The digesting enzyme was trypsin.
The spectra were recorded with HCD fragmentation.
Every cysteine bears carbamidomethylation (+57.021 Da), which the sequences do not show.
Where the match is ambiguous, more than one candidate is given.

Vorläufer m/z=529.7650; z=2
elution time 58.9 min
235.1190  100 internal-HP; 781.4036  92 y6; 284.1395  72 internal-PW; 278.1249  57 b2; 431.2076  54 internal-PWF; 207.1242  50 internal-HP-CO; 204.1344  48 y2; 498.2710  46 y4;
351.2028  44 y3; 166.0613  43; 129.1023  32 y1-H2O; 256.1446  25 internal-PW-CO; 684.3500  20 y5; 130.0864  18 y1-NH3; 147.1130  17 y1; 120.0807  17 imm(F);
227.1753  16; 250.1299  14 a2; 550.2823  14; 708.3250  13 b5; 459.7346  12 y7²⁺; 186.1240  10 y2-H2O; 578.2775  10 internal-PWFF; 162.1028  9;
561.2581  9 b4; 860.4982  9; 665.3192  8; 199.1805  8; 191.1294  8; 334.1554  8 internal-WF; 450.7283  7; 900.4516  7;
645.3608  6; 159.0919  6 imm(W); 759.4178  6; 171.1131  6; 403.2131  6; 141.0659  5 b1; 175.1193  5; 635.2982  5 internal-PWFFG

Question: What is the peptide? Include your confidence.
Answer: [Carbamyl]-PHPWFFGK - 99%

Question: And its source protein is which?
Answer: Growth factor receptor-bound protein 2 (GRB2, P62993), residues 57 to 64.